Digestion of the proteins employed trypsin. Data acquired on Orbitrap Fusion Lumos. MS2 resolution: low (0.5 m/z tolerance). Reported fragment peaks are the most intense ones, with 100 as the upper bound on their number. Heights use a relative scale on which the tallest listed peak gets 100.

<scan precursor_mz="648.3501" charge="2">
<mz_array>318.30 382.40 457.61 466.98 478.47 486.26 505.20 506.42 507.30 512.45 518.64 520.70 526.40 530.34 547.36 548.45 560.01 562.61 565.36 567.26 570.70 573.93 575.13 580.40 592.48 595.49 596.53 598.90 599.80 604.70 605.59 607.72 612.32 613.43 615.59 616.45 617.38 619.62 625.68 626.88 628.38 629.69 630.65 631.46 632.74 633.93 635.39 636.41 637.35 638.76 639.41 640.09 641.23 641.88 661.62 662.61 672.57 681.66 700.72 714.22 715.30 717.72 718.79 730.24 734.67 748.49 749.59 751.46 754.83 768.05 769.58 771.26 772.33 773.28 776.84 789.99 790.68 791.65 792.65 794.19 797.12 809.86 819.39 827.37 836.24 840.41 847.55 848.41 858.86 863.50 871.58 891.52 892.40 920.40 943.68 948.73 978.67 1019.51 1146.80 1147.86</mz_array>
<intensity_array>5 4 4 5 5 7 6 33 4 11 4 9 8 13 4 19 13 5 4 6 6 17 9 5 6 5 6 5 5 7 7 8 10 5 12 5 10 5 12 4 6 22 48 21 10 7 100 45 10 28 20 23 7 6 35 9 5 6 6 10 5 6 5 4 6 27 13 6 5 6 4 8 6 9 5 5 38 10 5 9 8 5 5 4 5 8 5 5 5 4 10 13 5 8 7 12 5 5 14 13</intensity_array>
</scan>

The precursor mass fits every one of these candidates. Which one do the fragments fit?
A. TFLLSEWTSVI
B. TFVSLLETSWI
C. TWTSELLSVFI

B: TFVSLLETSWI.

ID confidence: near certain
Fragment assignments:
* 318.30 = y2 +WI
* 506.42 = y4 +TS
* 635.39 = y5 +E
* 748.49 = y6 +L
* 948.73 = y8 +SL
* 548.45 = b5
* 661.62 = b6 +L
* 790.68 = b7 +E
* 891.52 = b8 +T
* 978.67 = b9 +S
* 617.38 = y5-H2O
* 530.34 = b5-H2O
* 1146.80 = b10-H2O
* 639.41 = precursor-H2O^2
* 507.30 = y4 iso1
* 636.41 = y5 iso1
* 662.61 = b6 iso1
* 749.59 = y6 iso1
* 791.65 = b7 iso1
* 892.40 = b8 iso1
* 1147.86 = b10-H2O iso1